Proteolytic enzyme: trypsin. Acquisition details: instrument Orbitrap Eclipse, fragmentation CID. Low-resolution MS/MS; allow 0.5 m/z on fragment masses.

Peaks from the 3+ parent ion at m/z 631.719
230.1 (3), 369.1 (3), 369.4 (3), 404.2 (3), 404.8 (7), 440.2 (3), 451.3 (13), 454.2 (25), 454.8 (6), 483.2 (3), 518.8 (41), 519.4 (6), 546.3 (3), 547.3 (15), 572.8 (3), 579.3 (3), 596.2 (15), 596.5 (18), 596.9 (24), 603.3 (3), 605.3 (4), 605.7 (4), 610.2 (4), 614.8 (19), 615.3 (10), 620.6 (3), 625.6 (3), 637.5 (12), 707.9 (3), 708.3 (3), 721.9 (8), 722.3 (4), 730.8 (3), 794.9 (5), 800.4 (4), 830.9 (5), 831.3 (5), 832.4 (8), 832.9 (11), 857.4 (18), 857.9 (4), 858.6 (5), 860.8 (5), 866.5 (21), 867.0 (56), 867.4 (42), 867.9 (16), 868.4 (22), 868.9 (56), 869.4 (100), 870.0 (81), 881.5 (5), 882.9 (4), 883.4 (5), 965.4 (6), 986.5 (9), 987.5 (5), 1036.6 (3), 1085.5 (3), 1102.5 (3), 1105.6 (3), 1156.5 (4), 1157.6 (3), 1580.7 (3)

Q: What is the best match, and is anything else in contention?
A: {"[TMTpro]-K[TMTpro]AVEGYWK[TMTpro]": "99%"}

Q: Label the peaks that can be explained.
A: b1(2+) (369.4), b2(2+) (404.8), y1 (451.3), b3(2+) (454.2), b4(2+) (518.8), b5(2+) (547.3), y2 (637.5), b7(2+) (721.9), y3 (800.4), y4 (857.4), y5 (986.5), y5+i (987.5), b4 (1036.6), y6 (1085.5), y7 (1156.5), y7+i (1157.6)

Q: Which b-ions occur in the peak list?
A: b1, b2, b3, b4, b5 and b7.